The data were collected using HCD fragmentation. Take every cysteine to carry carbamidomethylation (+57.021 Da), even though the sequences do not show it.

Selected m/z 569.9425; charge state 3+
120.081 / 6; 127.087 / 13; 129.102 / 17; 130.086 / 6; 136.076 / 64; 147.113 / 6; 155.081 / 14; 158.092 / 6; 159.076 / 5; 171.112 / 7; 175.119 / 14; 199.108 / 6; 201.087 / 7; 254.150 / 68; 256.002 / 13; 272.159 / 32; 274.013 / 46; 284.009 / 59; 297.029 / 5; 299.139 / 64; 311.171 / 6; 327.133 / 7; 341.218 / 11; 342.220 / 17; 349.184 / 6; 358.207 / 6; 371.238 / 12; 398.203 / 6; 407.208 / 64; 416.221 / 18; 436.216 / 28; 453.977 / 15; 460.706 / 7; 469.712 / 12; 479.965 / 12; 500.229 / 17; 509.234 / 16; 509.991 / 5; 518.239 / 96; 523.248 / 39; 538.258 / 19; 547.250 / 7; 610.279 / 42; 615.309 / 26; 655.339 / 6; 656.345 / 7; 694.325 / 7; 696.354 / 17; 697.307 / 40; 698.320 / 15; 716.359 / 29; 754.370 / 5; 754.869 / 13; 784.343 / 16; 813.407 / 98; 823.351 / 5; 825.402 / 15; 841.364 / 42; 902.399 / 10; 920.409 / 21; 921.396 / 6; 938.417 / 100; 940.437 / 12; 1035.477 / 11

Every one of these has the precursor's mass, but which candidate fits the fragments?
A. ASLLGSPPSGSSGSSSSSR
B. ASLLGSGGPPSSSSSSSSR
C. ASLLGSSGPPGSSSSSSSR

Best fit: C

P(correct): 0.99
Ions assigned: y1 = 175.119 | y3 = 349.184 | y4 = 436.216 | y5 = 523.248 | y6 = 610.279 | y7 = 697.307 | y8 = 784.343 | y9 = 841.364 | y10 = 938.417 | y10++ = 469.712 | y11 = 1035.477 | y11++ = 518.239 | b2 = 159.076 | b3 = 272.159 | y1-NH3 = 158.092 | y9-H2O = 823.351 | y10-H2O = 920.409 | y10-NH3 = 921.396 | y10-H2O++ = 460.706 | y11-H2O++ = 509.234 | b3-H2O = 254.150 | b8-H2O = 655.339 | int. GP-CO = 127.087 | int. GP = 155.081 | int. LG = 171.112